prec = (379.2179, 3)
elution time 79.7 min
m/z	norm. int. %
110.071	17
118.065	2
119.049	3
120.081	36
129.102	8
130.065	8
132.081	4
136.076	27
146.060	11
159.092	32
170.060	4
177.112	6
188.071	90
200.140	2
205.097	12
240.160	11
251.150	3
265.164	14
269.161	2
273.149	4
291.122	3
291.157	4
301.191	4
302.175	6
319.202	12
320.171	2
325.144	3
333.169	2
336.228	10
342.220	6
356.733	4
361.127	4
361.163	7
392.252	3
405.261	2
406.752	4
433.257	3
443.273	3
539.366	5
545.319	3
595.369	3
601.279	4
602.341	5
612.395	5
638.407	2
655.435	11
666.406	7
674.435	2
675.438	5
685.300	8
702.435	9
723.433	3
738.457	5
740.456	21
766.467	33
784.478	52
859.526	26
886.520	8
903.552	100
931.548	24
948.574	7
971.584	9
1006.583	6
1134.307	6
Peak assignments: 205.10 = y1; 612.40 = b5; 342.22 = b6 2+; 784.48 = b7; 931.55 = b8; 595.37 = b5-NH3; 666.41 = b6-NH3; 766.47 = b7-H2O; 903.55 = a8; 120.08 = imm F; 159.09 = imm W
Shortlist: {"RLRVSATFW": "secure, 99%"}
Precursor mass error: +1.8 ppm; Backbone bonds with an ion: 4 of 8; Observed mass: 1134.632 Da; Order not shown by the fragments: R1-S5

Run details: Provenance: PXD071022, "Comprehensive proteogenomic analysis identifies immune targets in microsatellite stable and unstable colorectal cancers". The sample was taken from Homo sapiens. Experimental condition: material: primary tumor tissue (colon); clinical group: colorectal adenocarcinoma; extract: HLA class I peptides (W6/32 immunoprecipitation). The analysis was done without digesting the sample with a protease. Recorded on Orbitrap Ascend.